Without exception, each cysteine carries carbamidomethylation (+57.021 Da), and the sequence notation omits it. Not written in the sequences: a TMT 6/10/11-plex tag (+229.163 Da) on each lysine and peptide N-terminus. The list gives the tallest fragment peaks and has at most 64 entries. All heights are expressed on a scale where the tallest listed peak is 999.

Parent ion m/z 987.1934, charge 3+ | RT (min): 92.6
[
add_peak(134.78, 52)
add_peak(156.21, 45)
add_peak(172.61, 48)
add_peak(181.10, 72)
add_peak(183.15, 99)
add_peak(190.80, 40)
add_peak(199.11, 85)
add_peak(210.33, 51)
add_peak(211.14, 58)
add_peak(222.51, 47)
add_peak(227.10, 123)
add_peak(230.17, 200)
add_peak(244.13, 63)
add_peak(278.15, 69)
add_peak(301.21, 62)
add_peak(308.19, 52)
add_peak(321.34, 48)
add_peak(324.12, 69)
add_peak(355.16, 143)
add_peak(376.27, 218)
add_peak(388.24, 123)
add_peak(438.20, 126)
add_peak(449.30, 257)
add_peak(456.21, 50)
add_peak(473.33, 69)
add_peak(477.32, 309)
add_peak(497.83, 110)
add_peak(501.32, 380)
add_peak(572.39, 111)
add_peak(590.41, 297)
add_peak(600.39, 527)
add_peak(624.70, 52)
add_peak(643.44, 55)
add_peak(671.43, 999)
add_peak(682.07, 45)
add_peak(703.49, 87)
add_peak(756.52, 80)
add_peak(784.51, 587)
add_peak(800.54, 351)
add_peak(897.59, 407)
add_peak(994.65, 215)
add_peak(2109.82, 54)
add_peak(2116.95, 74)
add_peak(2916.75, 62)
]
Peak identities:
376.27  y1+ +K
477.32  y2+ +T
590.41  y3+ +L
703.49  y4+ +L
800.54  y5+ +P
897.59  y6+ +P
449.30  y6++
994.65  y7+ +P
497.83  y7++
301.21  b1+ +A
388.24  b2+ +S
501.32  b3+ +L
600.39  b4+ +V
671.43  b5+ +A
784.51  b6+ +L
572.39  y3-H2O+
473.33  a3+
756.52  a6+
183.15  internal LP-CO
199.11  internal PE-CO
211.14  internal LP
227.10  internal PE
308.19  internal PPL
355.16  internal PEQ
456.21  internal PEQT
230.17  intact tag
Best hit: ASLVALPEQTASEEET[Phospho]PPPLLTK [60%]; else ASLVALPEQT[Phospho]ASEEETPPPLLTK [25%]; else ASLVALPEQTAS[Phospho]EEETPPPLLTK [15%]
Protein match: Apoptotic chromatin condensation inducer in the nucleus (ACIN1, Q9UKV3); Position in protein: 399-421; Species: Homo sapiens; Precursor neutral mass: 2958.558 Da

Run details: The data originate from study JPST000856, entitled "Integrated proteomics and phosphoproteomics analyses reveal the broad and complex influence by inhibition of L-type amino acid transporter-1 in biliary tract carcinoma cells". Species of origin: Homo sapiens. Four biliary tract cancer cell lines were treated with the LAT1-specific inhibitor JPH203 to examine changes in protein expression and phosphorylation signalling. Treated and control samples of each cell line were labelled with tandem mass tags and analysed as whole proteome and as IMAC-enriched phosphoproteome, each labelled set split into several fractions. Recorded for this sample: strain: HuCCT1; material: biliary tract cancer cells; extract: IMAC phosphopeptide enrichment. Enzyme used for proteolysis: trypsin. Instrument used: Q Exactive.